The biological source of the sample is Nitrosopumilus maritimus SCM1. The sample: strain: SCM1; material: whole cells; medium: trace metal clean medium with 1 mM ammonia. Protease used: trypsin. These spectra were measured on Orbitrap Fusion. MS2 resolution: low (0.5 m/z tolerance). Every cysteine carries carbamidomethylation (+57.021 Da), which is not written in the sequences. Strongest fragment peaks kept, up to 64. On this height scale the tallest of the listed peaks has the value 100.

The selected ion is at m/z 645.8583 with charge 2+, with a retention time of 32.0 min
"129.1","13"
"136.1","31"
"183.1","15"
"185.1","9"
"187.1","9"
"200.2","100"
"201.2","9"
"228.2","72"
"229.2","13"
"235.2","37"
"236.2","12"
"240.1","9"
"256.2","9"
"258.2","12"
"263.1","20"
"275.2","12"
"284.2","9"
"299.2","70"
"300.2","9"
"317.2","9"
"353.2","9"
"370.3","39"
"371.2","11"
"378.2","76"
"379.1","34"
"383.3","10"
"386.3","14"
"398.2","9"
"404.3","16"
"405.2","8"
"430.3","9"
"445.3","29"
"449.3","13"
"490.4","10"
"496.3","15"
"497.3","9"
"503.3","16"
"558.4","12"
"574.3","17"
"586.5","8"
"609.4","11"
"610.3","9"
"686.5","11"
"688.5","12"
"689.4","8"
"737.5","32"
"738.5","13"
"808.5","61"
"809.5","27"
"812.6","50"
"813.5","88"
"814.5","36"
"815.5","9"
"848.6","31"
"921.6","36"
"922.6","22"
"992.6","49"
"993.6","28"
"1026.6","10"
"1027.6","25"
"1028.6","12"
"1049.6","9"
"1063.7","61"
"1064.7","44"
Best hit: NLAAIAYAVEQK
Posterior probability: 99%
Next best: none
Calculated monoisotopic mass: 1289.6980 Da | Bonds covered: 9 of 11 | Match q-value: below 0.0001 | Residues the ladder does not order: N1-L2, Q11-K12
Peak assignments:
m/z 200.2: a2
m/z 228.2: b2
m/z 299.2: b3
m/z 808.5: y7
m/z 1063.7: y10
m/z 992.6: y9
m/z 1064.7: y10 isotope
m/z 370.3: b4
m/z 921.6: y8
m/z 737.5: y6
m/z 136.1: immonium Y
m/z 993.6: y9 isotope
m/z 809.5: y7 isotope
m/z 922.6: y8 isotope
m/z 574.3: y5
m/z 404.3: y3
m/z 503.3: y4
m/z 386.3: y3-H2O
m/z 129.1: y1-H2O
m/z 738.5: y6 isotope
m/z 258.2: y2-NH3
m/z 275.2: y2
m/z 371.2: b4 isotope
m/z 353.2: b4-NH3